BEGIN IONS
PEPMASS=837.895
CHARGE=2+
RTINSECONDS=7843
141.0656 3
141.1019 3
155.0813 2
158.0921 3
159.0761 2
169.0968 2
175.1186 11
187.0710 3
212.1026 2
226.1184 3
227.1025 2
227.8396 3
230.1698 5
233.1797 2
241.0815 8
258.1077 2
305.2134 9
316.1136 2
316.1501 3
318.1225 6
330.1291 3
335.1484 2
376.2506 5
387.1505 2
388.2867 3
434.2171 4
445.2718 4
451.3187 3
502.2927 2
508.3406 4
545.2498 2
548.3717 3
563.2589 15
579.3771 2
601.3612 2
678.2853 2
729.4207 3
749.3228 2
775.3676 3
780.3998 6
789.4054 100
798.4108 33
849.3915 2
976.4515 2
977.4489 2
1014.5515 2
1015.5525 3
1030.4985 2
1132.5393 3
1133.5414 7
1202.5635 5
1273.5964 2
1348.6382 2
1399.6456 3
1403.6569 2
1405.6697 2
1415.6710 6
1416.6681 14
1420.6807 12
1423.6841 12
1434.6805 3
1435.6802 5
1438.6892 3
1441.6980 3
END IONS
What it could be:
* [TMTpro]-AS[Phospho]GVQVADEVC[Carbamidomethyl]R	99%
Calculated monoisotopic mass: 1673.7769 Da | Explained intensity: 22% | Bonds covered: 9 of 11 | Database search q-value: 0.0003 | Precursor neutral mass: 1673.775 Da | Residues whose order the peaks leave open: G3-V4, Q5-V6
Labelled peaks:
m/z 563.2589: y(4)+
m/z 175.1186: y(1)+
m/z 305.2134: whole tag
m/z 318.1225: y(2)-NH3+
m/z 376.2506: b(1)+
m/z 434.2171: y(3)+
m/z 445.2718: b(2)-H3PO4+
m/z 729.4207: b(5)-H3PO4+
m/z 1015.5525: b(8)-H3PO4+ 13C
m/z 1132.5393: y(10)+
m/z 158.0921: y(1)-NH3+
m/z 1014.5515: b(8)-H3PO4+
m/z 601.3612: b(4)-H3PO4+
m/z 977.4489: y(8)+ 13C
m/z 678.2853: y(5)+
m/z 502.2927: b(3)-H3PO4+
m/z 976.4515: y(8)+
m/z 749.3228: y(6)+
m/z 545.2498: y(4)-H2O+
m/z 335.1484: y(2)+

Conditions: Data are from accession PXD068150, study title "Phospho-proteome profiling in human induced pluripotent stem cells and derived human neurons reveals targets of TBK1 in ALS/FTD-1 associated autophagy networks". Sample origin: Homo sapiens. The sample: method: TMTpro 18-plex, Orbitrap HCD MS2. The digest was prepared with trypsin. Fragment ions were generated by HCD.